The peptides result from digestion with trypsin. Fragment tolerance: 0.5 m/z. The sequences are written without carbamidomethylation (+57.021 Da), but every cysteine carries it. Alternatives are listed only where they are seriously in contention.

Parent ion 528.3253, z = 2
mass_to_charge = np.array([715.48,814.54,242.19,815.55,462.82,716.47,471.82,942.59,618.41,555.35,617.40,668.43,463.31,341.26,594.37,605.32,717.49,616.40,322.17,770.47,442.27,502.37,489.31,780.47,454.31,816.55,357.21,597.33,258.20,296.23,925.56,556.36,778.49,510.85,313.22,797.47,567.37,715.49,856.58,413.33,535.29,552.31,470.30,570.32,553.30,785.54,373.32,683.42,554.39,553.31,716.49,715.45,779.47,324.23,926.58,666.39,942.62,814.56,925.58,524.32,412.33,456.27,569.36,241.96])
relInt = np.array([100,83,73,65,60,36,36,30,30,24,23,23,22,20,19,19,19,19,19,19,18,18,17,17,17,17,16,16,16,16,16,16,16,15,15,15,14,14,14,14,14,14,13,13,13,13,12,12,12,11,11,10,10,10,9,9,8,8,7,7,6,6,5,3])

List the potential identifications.
1. LQVVNELLK (confidence 99%)

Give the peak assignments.
242.19 b2
313.22 a3
324.23 b3-17
341.26 b3
373.32 y3
412.33 a4
462.82 y8-18^2
471.82 y8^2
502.37 y4
616.40 y5
666.39 b6-17
683.42 b6
715.48 y6
778.49 b7-18
797.47 y7-17
814.54 y7
925.56 y8-17
942.59 y8

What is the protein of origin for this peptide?
Elongation factor 3A (YEF3, P16521), residues 342 to 350.

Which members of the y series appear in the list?
y3, y4, y5, y6, y7 and y8.

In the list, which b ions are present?
b2, b3 and b6.